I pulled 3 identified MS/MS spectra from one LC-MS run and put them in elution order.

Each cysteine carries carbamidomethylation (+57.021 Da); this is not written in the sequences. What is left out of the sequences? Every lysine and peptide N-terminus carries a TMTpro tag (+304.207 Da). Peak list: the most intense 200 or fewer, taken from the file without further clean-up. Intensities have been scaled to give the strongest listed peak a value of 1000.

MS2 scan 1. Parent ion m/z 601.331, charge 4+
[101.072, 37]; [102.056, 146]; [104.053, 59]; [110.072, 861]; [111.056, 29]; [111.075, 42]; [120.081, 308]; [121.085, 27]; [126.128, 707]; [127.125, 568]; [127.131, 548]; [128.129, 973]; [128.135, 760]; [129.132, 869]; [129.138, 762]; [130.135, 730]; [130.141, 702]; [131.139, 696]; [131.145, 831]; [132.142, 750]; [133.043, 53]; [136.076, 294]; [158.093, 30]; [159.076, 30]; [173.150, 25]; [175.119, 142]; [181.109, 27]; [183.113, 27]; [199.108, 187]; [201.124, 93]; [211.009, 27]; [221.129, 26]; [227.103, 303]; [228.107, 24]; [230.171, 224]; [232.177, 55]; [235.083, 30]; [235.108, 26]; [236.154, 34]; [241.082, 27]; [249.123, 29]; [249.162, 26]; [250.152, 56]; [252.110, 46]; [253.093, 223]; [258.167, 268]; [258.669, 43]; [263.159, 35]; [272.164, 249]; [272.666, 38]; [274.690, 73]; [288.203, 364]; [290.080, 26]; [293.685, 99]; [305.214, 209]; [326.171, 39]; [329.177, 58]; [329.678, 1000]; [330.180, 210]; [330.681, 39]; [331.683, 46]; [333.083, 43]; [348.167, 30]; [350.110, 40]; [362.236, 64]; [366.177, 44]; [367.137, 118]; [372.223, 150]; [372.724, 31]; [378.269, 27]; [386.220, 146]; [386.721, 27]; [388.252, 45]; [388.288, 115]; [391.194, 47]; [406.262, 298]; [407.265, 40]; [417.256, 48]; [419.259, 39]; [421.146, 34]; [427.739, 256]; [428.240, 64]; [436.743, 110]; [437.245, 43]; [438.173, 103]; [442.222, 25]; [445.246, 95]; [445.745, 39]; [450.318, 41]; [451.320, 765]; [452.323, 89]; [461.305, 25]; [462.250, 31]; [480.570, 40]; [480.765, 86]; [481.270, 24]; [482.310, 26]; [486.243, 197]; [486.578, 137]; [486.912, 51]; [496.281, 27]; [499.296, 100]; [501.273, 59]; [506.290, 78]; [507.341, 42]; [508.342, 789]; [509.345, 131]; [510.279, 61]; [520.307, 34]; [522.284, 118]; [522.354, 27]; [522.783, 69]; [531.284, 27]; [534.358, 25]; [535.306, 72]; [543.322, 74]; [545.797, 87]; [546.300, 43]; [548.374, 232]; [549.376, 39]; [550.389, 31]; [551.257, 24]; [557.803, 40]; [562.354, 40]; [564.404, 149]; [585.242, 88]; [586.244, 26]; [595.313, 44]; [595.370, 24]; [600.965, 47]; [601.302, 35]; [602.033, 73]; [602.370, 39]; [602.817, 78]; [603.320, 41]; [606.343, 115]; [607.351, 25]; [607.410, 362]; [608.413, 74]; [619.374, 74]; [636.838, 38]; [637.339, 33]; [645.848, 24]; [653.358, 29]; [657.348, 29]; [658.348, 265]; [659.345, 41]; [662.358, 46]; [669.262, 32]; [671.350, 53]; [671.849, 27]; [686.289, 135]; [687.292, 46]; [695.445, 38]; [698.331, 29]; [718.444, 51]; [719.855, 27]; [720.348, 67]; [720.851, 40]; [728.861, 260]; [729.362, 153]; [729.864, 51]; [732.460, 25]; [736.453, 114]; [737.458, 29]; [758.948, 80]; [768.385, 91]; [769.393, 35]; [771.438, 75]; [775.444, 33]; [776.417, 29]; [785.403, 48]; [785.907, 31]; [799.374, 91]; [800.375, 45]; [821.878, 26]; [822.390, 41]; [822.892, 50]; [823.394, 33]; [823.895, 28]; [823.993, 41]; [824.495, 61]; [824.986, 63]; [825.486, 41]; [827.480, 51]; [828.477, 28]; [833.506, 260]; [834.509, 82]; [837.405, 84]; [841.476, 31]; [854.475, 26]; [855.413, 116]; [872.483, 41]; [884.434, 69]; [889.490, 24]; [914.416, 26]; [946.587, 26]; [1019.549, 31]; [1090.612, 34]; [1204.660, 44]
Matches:
  THDITFANHDLPEVGK	high, 99%
Formula: C95[13C]14H170N24[15N]4O32
Calculated monoisotopic mass: 2401.2887 Da
Bonds covered: 14 of 15
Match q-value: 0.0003
Measured neutral mass: 2401.295 Da
Peak labels: 102.056 imm E | 110.072 imm H | 111.075 imm H M+1 | 120.081 imm F | 121.085 imm F M+1 | 126.128 reporter | 127.125 reporter | 127.131 reporter | 128.129 reporter | 128.135 reporter | 129.132 reporter | 129.138 reporter | 130.135 reporter | 130.141 reporter | 131.139 reporter | 131.145 reporter | 132.142 reporter | 199.108 internal-PE-28 | 221.129 internal-TF-28 | 227.103 internal-PE | 228.107 internal-PE M+1 | 249.123 internal-TF | 252.110 internal-NH | 253.093 internal-HD | 263.159 b_2-18^2+ | 272.164 b_2^2+ | 272.666 b_2^2+ M+1 | 305.214 tag ion | 326.171 internal-DLP | 329.678 b_3^2+ | 330.180 b_3^2+ M+1 | 330.681 b_3^2+ M+2 | 366.177 internal-HDI | 367.137 internal-NHD | 378.269 a_1 | 386.220 b_4^2+ | 386.721 b_4^2+ M+1 | 406.262 b_1 | 407.265 b_1 M+1 | 417.256 y_5^2+ | 427.739 b_5-18^2+ | 428.240 b_5-18^2+ M+1 | 436.743 b_5^2+ | 437.245 b_5^2+ M+1 | 438.173 internal-ANHD | 451.320 y_1 | 452.323 y_1 M+1 | 486.243 b_10^3+ | 486.578 b_10^3+ M+1 | 486.912 b_10^3+ M+2 | 501.273 b_6-18^2+ | 508.342 y_2 | 509.345 y_2 M+1 | 510.279 b_6^2+ | 543.322 b_2 | 545.797 b_7^2+ | 546.300 b_7^2+ M+1 | 607.410 y_3 | 608.413 y_3 M+1 | 658.348 b_3 | 671.350 b_9^2+ | 671.849 b_9^2+ M+1 | 718.444 y_4-18 | 719.855 b_10-18^2+ | 720.348 b_10-17^2+ | 720.851 b_10-17^2+ M+1 | 728.861 b_10^2+ | 729.362 b_10^2+ M+1 | 729.864 b_10^2+ M+2 | 736.453 y_4 | 737.458 y_4 M+1 | 771.438 b_4 | 785.403 b_11^2+ | 785.907 b_11^2+ M+1 | 833.506 y_5 | 834.509 y_5 M+1 | 854.475 b_5-18 | 872.483 b_5 | 946.587 y_6 | 1019.549 b_6

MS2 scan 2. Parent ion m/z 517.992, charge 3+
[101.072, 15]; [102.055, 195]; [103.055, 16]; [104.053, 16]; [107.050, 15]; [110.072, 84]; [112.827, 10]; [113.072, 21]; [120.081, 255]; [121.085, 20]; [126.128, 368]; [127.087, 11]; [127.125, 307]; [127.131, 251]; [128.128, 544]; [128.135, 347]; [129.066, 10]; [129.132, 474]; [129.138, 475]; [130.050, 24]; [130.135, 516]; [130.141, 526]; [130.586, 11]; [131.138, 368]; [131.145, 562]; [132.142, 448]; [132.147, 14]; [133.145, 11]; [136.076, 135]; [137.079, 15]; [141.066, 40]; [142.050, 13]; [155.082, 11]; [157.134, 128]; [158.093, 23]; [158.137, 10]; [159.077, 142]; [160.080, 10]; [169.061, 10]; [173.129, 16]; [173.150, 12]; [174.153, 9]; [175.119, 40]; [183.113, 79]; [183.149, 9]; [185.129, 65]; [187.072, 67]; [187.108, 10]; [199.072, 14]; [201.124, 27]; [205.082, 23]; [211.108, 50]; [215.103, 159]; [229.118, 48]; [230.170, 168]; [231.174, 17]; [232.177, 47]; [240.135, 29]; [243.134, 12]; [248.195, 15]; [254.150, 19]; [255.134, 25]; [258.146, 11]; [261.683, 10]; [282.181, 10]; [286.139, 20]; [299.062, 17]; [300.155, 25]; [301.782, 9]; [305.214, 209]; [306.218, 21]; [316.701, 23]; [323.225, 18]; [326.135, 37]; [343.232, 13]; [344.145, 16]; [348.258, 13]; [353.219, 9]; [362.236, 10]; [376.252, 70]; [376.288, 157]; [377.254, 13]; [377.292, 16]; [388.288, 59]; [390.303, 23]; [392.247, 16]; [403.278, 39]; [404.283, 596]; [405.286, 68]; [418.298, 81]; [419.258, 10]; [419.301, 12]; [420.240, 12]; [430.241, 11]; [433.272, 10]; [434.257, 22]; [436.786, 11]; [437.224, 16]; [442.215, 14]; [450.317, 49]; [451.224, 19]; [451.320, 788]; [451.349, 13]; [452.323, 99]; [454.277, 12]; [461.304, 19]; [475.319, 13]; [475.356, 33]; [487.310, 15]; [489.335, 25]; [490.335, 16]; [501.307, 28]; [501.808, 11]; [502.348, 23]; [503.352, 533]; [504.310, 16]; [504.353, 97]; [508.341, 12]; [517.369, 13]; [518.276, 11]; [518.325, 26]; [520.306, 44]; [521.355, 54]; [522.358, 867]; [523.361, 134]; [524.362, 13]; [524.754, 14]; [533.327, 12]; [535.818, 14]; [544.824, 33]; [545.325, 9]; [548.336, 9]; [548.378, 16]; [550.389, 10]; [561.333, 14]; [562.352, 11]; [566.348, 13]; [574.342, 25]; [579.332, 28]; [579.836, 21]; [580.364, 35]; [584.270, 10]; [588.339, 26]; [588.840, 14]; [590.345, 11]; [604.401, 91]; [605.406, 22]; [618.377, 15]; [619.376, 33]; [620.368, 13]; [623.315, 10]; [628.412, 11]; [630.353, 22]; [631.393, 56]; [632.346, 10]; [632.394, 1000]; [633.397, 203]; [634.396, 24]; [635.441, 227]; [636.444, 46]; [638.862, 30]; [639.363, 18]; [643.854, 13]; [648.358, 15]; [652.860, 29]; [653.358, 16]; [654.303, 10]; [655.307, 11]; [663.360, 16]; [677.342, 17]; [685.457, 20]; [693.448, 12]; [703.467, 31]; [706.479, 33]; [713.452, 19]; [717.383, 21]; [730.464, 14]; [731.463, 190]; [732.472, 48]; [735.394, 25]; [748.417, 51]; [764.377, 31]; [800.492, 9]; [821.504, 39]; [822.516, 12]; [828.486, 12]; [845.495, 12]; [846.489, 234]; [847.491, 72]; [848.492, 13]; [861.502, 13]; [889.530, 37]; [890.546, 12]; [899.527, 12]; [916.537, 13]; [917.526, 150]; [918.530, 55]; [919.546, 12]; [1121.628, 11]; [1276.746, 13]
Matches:
  VVEVDALAK	high, 99%
Formula: C58[13C]14H124N12[15N]4O20
Calculated monoisotopic mass: 1550.9529 Da
Bonds covered: 8 of 8
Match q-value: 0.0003
Measured neutral mass: 1550.954 Da
Peak labels: 102.055 imm E | 126.128 reporter | 127.125 reporter | 127.131 reporter | 128.128 reporter | 128.135 reporter | 129.132 reporter | 129.138 reporter | 130.135 reporter | 130.141 reporter | 131.138 reporter | 131.145 reporter | 132.142 reporter | 132.147 reporter | 133.145 reporter | 157.134 internal-AL-28 | 158.137 internal-AL-28 M+1 | 159.077 internal-DA-28 | 160.080 internal-DA-28 M+1 | 185.129 internal-AL | 187.072 internal-DA | 187.108 internal-VD-28 | 201.124 internal-VE-28 | 211.108 internal-VE-18 | 215.103 internal-VD | 229.118 internal-VE | 261.683 y_2^2+ | 286.139 internal-VDA | 300.155 internal-DAL | 305.214 tag ion | 306.218 tag ion M+1 | 326.135 internal-EVD-18 | 344.145 internal-EVD | 376.288 a_1 | 377.292 a_1 M+1 | 404.283 b_1 | 405.286 b_1 M+1 | 451.320 y_1 | 452.323 y_1 M+1 | 475.356 a_2 | 503.352 b_2 | 504.353 b_2 M+1 | 522.358 y_2 | 523.361 y_2 M+1 | 524.362 y_2 M+2 | 604.401 a_3 | 605.406 a_3 M+1 | 632.394 b_3 | 633.397 b_3 M+1 | 634.396 b_3 M+2 | 635.441 y_3 | 636.444 y_3 M+1 | 703.467 a_4 | 706.479 y_4 | 713.452 b_4-18 | 731.463 b_4 | 732.472 b_4 M+1 | 821.504 y_5 | 828.486 b_5-18 | 846.489 b_5 | 847.491 b_5 M+1 | 848.492 b_5 M+2 | 889.530 a_6 | 917.526 b_6 | 918.530 b_6 M+1

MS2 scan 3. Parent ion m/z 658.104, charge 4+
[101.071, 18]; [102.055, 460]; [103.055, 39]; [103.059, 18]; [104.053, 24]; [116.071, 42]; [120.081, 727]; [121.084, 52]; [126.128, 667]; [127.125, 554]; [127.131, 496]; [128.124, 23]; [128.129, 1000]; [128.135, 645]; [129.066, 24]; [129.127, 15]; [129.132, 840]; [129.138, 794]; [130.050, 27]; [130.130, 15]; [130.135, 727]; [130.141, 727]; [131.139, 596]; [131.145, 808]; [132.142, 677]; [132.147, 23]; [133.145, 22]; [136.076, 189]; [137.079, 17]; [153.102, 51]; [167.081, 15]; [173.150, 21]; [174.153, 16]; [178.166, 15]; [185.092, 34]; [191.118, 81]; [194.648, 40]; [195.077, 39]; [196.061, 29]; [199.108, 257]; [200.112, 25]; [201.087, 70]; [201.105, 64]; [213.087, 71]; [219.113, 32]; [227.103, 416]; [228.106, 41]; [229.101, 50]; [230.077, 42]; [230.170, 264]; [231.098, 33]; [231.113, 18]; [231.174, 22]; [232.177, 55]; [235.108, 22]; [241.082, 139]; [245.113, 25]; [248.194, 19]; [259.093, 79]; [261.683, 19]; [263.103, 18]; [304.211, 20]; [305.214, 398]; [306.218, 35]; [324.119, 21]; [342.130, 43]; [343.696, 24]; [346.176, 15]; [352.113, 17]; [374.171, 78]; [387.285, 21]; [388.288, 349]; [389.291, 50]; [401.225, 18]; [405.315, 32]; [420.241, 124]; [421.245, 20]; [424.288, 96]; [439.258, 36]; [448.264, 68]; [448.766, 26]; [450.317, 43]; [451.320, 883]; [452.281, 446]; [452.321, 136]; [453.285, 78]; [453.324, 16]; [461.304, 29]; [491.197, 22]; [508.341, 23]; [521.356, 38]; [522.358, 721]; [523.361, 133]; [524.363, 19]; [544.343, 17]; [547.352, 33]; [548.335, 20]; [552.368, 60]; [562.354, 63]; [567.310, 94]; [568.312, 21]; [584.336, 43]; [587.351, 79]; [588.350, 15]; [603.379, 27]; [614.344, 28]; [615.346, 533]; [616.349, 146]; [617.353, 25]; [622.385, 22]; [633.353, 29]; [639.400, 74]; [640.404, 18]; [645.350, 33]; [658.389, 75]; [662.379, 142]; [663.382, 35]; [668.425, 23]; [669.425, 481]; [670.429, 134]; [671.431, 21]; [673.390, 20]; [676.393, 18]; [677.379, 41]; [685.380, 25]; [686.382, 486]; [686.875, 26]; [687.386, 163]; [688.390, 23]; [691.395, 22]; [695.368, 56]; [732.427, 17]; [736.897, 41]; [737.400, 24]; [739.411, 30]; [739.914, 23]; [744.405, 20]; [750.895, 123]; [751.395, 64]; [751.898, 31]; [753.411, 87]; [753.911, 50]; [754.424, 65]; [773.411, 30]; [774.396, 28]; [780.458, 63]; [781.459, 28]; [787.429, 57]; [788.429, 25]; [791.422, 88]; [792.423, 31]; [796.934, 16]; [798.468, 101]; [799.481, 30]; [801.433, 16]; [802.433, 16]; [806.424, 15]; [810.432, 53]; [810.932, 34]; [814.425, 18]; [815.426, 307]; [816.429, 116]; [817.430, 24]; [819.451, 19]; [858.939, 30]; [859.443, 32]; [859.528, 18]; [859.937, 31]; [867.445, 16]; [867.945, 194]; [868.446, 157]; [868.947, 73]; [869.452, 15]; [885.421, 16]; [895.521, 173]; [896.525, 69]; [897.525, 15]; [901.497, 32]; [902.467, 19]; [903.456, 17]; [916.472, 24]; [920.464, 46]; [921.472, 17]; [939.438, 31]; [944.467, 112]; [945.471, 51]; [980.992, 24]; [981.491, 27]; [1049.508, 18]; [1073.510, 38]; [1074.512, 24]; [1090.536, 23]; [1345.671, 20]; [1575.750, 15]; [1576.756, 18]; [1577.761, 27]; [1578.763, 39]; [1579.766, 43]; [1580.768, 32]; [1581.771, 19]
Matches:
  FYAEEEKNDPEFAK	high, 99%
Formula: C102[13C]21H184N20[15N]6O36
Calculated monoisotopic mass: 2628.3893 Da
Bonds covered: 13 of 13
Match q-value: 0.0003
Measured neutral mass: 2628.387 Da
Peak labels: 102.055 imm E | 103.059 imm E M+1 | 120.081 imm F | 121.084 imm F M+1 | 126.128 reporter | 127.125 reporter | 127.131 reporter | 128.124 reporter | 128.129 reporter | 128.135 reporter | 129.127 reporter | 129.132 reporter | 129.138 reporter | 130.130 reporter | 130.135 reporter | 130.141 reporter | 131.139 reporter | 131.145 reporter | 132.142 reporter | 132.147 reporter | 133.145 reporter | 136.076 imm Y | 137.079 imm Y M+1 | 185.092 internal-DP-28 | 191.118 internal-FA-28 | 199.108 internal-PE-28 | 200.112 internal-PE-28 M+1 | 201.087 internal-AE | 213.087 internal-DP | 219.113 internal-FA | 227.103 internal-PE | 228.106 internal-PE M+1 | 230.077 internal-ND | 231.098 internal-EE-28 | 235.108 internal-YA | 241.082 internal-EE-18 | 259.093 internal-EE | 261.683 y_2^2+ | 305.214 tag ion | 306.218 tag ion M+1 | 324.119 internal-DPE-18 | 342.130 internal-DPE | 374.171 internal-PEF | 424.288 a_1 | 439.258 y_5-18^2+ | 448.264 y_5^2+ | 448.766 y_5^2+ M+1 | 451.320 y_1 | 452.281 b_1 | 452.321 y_1 M+1 | 453.285 b_1 M+1 | 453.324 y_1 M+2 | 522.358 y_2 | 523.361 y_2 M+1 | 524.363 y_2 M+2 | 544.343 internal-EK-18 | 547.352 internal-KN | 562.354 internal-EK | 587.351 a_2 | 588.350 a_2 M+1 | 615.346 b_2 | 616.349 b_2 M+1 | 617.353 b_2 M+2 | 662.379 internal-KND | 663.382 internal-KND M+1 | 669.425 y_3 | 670.429 y_3 M+1 | 671.431 y_3 M+2 | 676.393 internal-EKN | 686.382 b_3 | 687.386 b_3 M+1 | 688.390 b_3 M+2 | 691.395 internal-EEK | 744.405 b_7-18^2+ | 753.411 b_7^2+ | 753.911 b_7^2+ M+1 | 780.458 y_4-18 | 781.459 y_4-18 M+1 | 787.429 a_4 | 788.429 a_4 M+1 | 791.422 internal-EKND | 792.423 internal-EKND M+1 | 798.468 y_4 | 801.433 b_8-18^2+ | 810.432 b_8^2+ | 810.932 b_8^2+ M+1 | 815.426 b_4 | 816.429 b_4 M+1 | 817.430 b_4 M+2 | 858.939 b_9-18^2+ | 859.443 b_9-18^2+ M+1 | 859.937 b_9-18^2+ M+2 | 867.945 b_9^2+ | 868.446 b_9^2+ M+1 | 868.947 b_9^2+ M+2 | 869.452 b_9^2+ M+3 | 895.521 y_5 | 896.525 y_5 M+1 | 897.525 y_5 M+2 | 916.472 b_10^2+ | 944.467 b_5 | 945.471 b_5 M+1 | 980.992 b_11^2+ | 981.491 b_11^2+ M+1 | 1073.510 b_6 | 1074.512 b_6 M+1

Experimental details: Sample source (organism): Arabidopsis thaliana. Sample details: material: seedlings; medium: MS solid medium. Proteolytic enzyme: trypsin. For these measurements the instrument was Q Exactive HF and fragmentation was done by HCD.